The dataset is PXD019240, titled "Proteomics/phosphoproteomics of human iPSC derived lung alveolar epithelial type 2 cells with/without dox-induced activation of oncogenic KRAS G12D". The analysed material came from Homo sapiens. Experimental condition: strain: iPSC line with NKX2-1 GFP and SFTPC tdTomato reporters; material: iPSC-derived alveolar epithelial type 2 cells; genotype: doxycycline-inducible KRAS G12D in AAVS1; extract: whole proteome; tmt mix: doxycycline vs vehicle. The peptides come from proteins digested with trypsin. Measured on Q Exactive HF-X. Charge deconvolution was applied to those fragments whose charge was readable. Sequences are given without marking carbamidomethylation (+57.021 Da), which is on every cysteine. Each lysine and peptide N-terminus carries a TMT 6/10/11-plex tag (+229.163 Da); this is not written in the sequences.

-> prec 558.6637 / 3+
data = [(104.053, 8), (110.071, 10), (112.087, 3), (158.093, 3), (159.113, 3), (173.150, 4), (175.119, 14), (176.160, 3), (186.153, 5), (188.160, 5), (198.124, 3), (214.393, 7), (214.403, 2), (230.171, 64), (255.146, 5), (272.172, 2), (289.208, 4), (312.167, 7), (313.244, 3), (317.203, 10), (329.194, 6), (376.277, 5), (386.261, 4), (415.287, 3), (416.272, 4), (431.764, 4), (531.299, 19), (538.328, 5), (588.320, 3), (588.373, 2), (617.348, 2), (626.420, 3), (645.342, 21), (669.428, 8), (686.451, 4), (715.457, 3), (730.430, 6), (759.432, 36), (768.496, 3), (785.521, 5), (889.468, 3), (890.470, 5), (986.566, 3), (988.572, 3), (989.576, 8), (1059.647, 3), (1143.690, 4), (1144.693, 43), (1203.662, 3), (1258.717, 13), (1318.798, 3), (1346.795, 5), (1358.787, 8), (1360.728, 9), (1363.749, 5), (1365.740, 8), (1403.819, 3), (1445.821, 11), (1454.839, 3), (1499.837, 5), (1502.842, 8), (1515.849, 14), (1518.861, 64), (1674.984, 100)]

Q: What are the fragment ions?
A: 104.05 = M immonium; 112.09 = R-NH3 immonium; 158.09 = y1-NH3; 175.12 = y1; 230.17 = intact tag; 255.15 = y2-NH3; 272.17 = y2; 289.21 = a1; 312.17 = y3-NH3; 317.20 = b1; 329.19 = y3; 416.27 = b2; 531.30 = b3; 588.32 = b4; 588.37 = int. MVK; 617.35 = a5; 645.34 = b5; 669.43 = y4-NH3; 686.45 = y4; 768.50 = y5-NH3; 785.52 = y5; 889.47 = b7; 1143.69 = y9; 1258.72 = y10

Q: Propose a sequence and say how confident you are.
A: SVDGGLMVKGPR
Confidence: 0.99

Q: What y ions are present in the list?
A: y1, y2, y3, y4, y5, y9 and y10.